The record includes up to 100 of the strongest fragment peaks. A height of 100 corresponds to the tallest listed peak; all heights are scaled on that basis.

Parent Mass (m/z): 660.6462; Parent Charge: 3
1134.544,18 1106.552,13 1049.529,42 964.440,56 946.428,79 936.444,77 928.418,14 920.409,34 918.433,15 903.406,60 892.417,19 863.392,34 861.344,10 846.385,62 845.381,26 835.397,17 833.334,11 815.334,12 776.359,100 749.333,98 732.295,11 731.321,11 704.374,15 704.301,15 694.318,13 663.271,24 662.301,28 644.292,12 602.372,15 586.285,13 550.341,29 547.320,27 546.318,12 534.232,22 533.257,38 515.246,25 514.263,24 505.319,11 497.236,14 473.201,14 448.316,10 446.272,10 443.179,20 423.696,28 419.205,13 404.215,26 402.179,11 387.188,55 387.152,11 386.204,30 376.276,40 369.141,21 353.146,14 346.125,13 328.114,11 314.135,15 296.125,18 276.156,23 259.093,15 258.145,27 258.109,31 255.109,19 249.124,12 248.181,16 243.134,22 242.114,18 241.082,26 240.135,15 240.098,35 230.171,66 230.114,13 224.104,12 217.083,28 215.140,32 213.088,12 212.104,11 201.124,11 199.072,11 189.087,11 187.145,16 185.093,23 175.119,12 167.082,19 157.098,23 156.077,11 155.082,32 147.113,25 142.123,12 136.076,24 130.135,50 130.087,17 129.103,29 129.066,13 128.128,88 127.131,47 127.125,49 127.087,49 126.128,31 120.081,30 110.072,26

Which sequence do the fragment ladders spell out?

Precursor record: m/z 660.6462 | charge 3+ | neutral mass 1978.917 Da.

y series (read from the C-terminus; start 19.018, water plus a proton):
y1 147.113: +128.095 = K
y2 276.156: +129.043 = E
y3 404.215: +128.059 = Q
y4 533.257: +129.042 = E
y5 662.301: +129.044 = E
y6 749.333: +87.032 = S
y7 846.385: +97.052 = P
y8 903.406: +57.021 = G
From the final y ion to the whole peptide (MH+): 1076.52 = unidentified residues

b series (read from the N-terminus; start 1.007, a proton):
b2 243.134: +242.127 = a gap that may be E + L/I, or K + N (this step gives no order)
b4 514.263: +271.129 = a gap that may be D + R (this step gives no order)
b6 776.359: +262.096 = a gap that may be D + F, or M + M (this step gives no order)
b7 863.392: +87.033 = S
b8 964.440: +101.048 = T
b10 1134.544: +170.104 = a gap that may be A + V, or G + L/I (this step gives no order)

Across the two ladders, b 964.440 to the complement of y 903.406: 113.09 = L/I

These singly charged ions give only part of the sequence: <242.127><271.129><262.096>STLGPSEEQEK. L is written for L/I.

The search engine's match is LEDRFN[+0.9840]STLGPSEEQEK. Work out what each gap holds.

- LE: calculated 242.127, observed 242.127
- DR: calculated 271.128, observed 271.129
- FN[+0.9840]: calculated 262.095, observed 262.096
Its calculated mass is 1978.912 Da, and the precursor gives 1978.917.

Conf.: firm, 99%
Annotation: 120.081 is immonium F | 129.103 is y1-H2O | 130.087 is y1-NH3 | 147.113 is y1 | 215.140 is a2 | 224.104 is int(GPS-H2O) | 242.114 is int(GPS) | 243.134 is b2 | 249.124 is b4-NH3^2 | 258.145 is y2-H2O | 276.156 is y2 | 296.125 is int(PSE-H2O) | 314.135 is int(PSE) | 328.114 is int(SEE-H2O) | 346.125 is int(SEE) | 369.141 is int(EEQ-H2O) | 386.204 is y3-H2O | 387.152 is int(EEQ) | 387.188 is y3-NH3 | 404.215 is y3 | 419.205 is int(DRF) | 423.696 is y7^2 | 443.179 is int(PSEE) | 497.236 is b4-NH3 | 514.263 is b4 | 515.246 is y4-H2O | 533.257 is y4 | 534.232 is int(DRFN[+0.9840]) | 662.301 is y5 | 731.321 is y6-H2O | 749.333 is y6 | 776.359 is b6 | 835.397 is a7 | 845.381 is b7-H2O | 846.385 is y7 | 863.392 is b7 | 903.406 is y8 | 936.444 is a8 | 946.428 is b8-H2O | 964.440 is b8 | 1106.552 is a10 | 1134.544 is b10